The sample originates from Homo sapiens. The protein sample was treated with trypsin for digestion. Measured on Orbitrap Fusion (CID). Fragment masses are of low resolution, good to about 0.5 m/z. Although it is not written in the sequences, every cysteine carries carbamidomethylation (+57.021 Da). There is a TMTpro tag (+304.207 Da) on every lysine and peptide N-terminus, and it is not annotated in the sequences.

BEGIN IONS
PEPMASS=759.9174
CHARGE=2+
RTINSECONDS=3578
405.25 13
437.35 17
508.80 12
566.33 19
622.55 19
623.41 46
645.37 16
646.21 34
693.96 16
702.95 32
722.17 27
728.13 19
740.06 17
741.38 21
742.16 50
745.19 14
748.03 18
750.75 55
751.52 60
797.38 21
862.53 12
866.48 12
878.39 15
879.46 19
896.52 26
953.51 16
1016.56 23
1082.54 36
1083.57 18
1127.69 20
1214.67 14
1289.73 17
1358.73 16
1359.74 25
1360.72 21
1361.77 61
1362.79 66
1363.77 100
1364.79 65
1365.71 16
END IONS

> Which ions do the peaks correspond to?
623.41  y3 +GDK
797.38  y5 +SS
1127.69  y8 +SSR
405.25  b5(2+)
896.52  b6 +S
878.39  b6-H2O
879.46  b6-NH3
566.33  b3 or y2
953.51  y6 or b7
750.75  parent-H2O(2+)

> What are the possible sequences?
  SSSRSSGDK 0.98